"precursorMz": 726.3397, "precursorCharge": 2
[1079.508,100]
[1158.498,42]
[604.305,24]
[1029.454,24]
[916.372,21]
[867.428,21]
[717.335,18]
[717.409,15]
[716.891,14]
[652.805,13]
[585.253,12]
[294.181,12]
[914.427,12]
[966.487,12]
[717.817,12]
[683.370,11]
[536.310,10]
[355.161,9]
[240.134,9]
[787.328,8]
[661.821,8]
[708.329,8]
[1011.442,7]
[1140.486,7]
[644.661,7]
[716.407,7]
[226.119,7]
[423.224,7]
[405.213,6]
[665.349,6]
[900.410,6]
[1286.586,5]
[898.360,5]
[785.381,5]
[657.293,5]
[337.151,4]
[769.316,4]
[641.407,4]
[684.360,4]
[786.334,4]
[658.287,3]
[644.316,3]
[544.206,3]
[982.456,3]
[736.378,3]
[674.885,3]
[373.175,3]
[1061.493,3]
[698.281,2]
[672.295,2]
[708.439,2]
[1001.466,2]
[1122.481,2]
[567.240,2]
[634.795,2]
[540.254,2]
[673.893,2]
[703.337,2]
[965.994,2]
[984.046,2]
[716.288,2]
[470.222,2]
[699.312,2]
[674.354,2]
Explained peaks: 294.181: y2; 423.224: y3; 536.310: y4; 665.349: y5; 736.378: y6; 867.428: y7; 982.456: y8; 1079.508: y9; 540.254: y9 2+; 604.305: y10 2+; 661.821: y11 2+; 373.175: b3; 470.222: b4; 585.253: b5; 716.288: b6; 787.328: b7; 916.372: b8; 1029.454: b9; 1158.498: b10; 1286.586: b11; 405.213: y3-H2O; 1061.493: y9-H2O; 652.805: y11-H2O 2+; 355.161: b3-H2O; 567.240: b5-H2O; 698.281: b6-H2O; 769.316: b7-H2O; 898.360: b8-H2O; 1011.442: b9-H2O; 1140.486: b10-H2O; 634.795: b11-H2O 2+; 1001.466: a9; 717.335: p-H2O 2+; 717.817: p-NH3 2+; 544.206: int PDMAE; 657.293: int PDMAEI
Interpretation: [+42.0106]-SDKPDMAEIEKF
Match probability: 0.99
Mods: acetylation on the N-terminus | Molecular formula: C63H98N14O23S | Calculated mass: 1450.6650 Da | Precursor error: -0.1 ppm | Share of listed intensity explained: 73% | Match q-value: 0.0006 | From protein: Thymosin beta-4 (TMSB4X, P62328) | Residues: 2-13 | Observed mass: 1450.665 Da | Order not fixed by the main ion series: none

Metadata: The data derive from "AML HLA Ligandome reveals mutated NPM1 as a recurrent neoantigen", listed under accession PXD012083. Sample organism: Homo sapiens. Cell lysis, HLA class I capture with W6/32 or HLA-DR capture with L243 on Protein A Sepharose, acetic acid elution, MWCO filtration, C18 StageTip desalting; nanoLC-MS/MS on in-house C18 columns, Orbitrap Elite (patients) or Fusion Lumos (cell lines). Sample conditions: material: peripheral blood mononuclear cells; clinical group: acute myeloid leukemia; extract: HLA-bound peptides (immunoprecipitation). Note that the peptides were measured with no protease digestion. Peptides were fragmented with CID.